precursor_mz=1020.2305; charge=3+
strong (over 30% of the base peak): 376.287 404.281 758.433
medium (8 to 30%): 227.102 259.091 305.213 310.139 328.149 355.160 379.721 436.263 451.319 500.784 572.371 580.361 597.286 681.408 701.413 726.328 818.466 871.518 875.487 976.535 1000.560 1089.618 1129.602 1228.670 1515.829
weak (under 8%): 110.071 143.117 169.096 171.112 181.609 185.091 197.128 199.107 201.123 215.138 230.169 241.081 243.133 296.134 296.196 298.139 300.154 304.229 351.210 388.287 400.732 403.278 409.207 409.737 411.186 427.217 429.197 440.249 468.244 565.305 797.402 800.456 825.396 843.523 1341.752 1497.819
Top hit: (tmtpro)-VPAEGLEEVLTTPETVLTGHTEK(tmtpro), probability 99%
Monoisotopic mass: 3057.6731 Da; Error: -1.1 ppm; Cleavages seen: 17 of 22; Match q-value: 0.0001; From protein: Coronin-7 (CORO7, P57737); Neutral mass: 3057.670 Da; Order taken from the database: P2-A3, P13-V16
What each peak is:
| m/z | ion |
|---|---|
| 110.071 | Imm-H |
| 143.117 | internal GL-28 |
| 169.096 | internal PA |
| 171.112 | internal GL |
| 197.128 | internal LT-18 |
| 199.107 | internal TP |
| 201.123 | internal TV |
| 215.138 | internal LT |
| 227.102 | internal PE |
| 241.081 | internal EE-18 |
| 243.133 | internal LE |
| 259.091 | internal EE |
| 296.134 | internal TGH |
| 298.139 | internal PAE |
| 300.154 | internal EGL |
| 305.213 | whole tag |
| 310.139 | internal TPE-18 |
| 328.149 | internal TPE |
| 355.160 | internal PAEG |
| 376.287 | a1 |
| 400.732 | y4-18^2+ |
| 404.281 | b1 |
| 409.737 | y4^2+ |
| 427.217 | internal PETV |
| 429.197 | internal EGLE |
| 451.319 | y1 |
| 468.244 | internal PAEGL |
| 572.371 | b3 |
| 580.361 | y2 |
| 597.286 | internal PAEGLE |
| 681.408 | y3 |
| 701.413 | b4 |
| 758.433 | b5 |
| 800.456 | y4-18 |
| 818.466 | y4 |
| 843.523 | a6 |
| 871.518 | b6 |
| 875.487 | y5 |
| 976.535 | y6 |
| 1000.560 | b7 |
| 1089.618 | y7 |
| 1129.602 | b8 |
| 1228.670 | b9 |
| 1341.752 | b10 |
| 1497.819 | y11-18 |
| 1515.829 | y11 |

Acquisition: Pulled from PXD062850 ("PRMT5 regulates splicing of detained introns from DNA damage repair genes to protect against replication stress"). Sample organism: Homo sapiens. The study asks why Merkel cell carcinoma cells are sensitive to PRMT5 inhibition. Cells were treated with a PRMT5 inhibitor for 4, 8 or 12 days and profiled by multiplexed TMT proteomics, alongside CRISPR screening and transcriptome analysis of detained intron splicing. Recorded for this sample: material: Merkel cell carcinoma cells. Protease for the digest: trypsin. The instrument in this experiment was Orbitrap Eclipse; ions were fragmented by HCD.